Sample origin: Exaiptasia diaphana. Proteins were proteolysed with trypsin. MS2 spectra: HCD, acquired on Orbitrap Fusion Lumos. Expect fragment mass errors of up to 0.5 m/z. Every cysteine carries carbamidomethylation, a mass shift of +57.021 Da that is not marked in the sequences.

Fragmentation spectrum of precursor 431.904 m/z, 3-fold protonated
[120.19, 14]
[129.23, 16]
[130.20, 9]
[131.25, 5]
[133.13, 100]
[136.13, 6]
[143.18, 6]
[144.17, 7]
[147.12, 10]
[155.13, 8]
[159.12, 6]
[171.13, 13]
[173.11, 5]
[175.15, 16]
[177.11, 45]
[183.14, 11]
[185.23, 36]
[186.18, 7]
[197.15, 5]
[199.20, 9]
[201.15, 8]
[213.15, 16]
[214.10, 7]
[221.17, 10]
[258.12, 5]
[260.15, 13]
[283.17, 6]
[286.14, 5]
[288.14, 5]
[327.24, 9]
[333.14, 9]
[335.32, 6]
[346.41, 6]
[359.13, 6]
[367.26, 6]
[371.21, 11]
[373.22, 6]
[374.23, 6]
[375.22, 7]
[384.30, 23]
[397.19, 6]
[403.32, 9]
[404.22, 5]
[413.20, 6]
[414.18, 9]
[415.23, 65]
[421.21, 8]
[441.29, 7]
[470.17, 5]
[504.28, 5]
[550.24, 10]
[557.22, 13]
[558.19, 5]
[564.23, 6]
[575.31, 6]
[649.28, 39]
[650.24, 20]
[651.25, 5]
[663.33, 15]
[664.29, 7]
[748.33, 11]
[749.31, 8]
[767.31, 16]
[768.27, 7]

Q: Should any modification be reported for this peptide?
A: None.

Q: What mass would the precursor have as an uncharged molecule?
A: By the relation M = (m/z − 1.00728) × 3, M is 1292.690 Da.

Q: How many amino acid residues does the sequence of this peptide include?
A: The peptide has 11 residues.

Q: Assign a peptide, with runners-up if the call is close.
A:
1) EALVNPISHWK [99%]

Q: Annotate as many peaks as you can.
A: 147.12 is y(1), 159.12 is imm(W), 173.11 is a(2), 183.14 is b(2)-H2O, 201.15 is b(2), 286.14 is a(3), 333.14 is y(2), 384.30 is y(6)++, 413.20 is b(4), 441.29 is y(7)++, 470.17 is y(3), 557.22 is y(4), 558.19 is y(4) 13C, 767.31 is y(6), 768.27 is y(6) 13C

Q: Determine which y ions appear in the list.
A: y1, y2, y3, y4, y6 and y7.

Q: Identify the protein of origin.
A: Metalloendopeptidase (A0A913X823), residues 39 to 49.